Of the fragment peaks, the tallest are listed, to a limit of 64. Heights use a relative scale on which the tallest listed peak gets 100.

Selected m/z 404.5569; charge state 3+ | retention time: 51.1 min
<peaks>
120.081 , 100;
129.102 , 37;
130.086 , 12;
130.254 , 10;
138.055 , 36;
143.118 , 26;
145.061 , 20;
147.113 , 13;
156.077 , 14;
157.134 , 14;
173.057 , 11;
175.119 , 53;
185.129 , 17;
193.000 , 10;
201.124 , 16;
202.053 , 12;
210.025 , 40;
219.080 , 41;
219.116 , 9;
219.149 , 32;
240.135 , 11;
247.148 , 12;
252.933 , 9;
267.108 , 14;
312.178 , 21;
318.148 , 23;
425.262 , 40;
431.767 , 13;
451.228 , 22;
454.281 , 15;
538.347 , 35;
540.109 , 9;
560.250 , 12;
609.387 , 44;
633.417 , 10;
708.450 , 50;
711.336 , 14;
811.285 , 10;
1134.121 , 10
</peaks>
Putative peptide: DGLAM(+15.99)VAIIHR
Probability correct: 99%
Chemical formula: C52H90N16O15S
Theoretical neutral mass: 1210.6492 Da
Error: -0.3 ppm
Matched intensity: 33%
Cleavages seen: 7 of 10
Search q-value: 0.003
Measured neutral mass: 1210.649 Da
Order not fixed by the main ion series: D1-G2, L3-M5
Labelled peaks: 175.119 y1, 708.450 y6, 609.387 y5, 425.262 y3, 538.347 y4, 318.148 AM(+15.99)V internal, 312.178 y2, 145.061 a2, 173.057 b2

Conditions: Protease used: trypsin. Recorded on Q Exactive HF.